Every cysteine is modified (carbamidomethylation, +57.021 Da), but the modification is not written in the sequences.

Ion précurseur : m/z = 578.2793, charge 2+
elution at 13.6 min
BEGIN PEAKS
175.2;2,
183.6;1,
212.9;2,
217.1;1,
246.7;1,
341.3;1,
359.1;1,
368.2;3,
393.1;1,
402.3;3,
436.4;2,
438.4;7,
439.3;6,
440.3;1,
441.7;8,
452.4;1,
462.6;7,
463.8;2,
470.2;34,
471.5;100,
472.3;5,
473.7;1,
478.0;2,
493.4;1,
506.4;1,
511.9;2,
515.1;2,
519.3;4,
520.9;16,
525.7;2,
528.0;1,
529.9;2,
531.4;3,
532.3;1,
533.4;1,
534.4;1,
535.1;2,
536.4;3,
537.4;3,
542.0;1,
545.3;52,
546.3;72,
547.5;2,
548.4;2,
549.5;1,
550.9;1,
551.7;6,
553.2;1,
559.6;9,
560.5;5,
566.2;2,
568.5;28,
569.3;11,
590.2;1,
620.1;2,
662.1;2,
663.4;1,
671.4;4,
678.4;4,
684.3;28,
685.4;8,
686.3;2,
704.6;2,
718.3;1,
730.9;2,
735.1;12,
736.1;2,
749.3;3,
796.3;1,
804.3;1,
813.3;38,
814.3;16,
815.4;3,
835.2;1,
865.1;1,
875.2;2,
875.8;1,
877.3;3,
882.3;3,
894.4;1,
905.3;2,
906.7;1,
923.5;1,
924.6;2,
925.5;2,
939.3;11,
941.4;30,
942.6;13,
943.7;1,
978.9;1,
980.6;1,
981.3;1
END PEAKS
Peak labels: {"y1": 175.2, "y6(2+)": 368.2, "y3": 402.3, "y7(2+)": 441.7, "y8(2+)": 470.2, "y4": 531.4, "y5": 678.4, "y6": 735.1, "y6 iso1": 736.1, "y7": 882.3, "y8": 939.3}
Ranking:
* SEGFGM[Oxidation]EVKR (prob. 90%)
Modified residues: oxidation on M6; Monoisotopic mass: 1154.5390 Da; Precursor mass error: +4.4 ppm; Intensity explained: 13%; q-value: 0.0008; Protein's organism: Trichococcus patagoniensis; Neutral mass: 1154.544 Da; Residues whose order the peaks leave open: S1-E2, V8-K9

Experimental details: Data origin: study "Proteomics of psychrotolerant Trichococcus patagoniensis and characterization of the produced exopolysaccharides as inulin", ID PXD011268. Species of origin: Trichococcus patagoniensis. Sample details: strain: DSM 18806T; material: cells; treatment: growth at 30 °C; extract: French press lysate, in-gel tryptic digest; fraction: gel slice b. The enzyme used for digestion was trypsin. Acquisition: CID on LTQ Orbitrap. Fragment masses are of low resolution, good to about 0.5 m/z.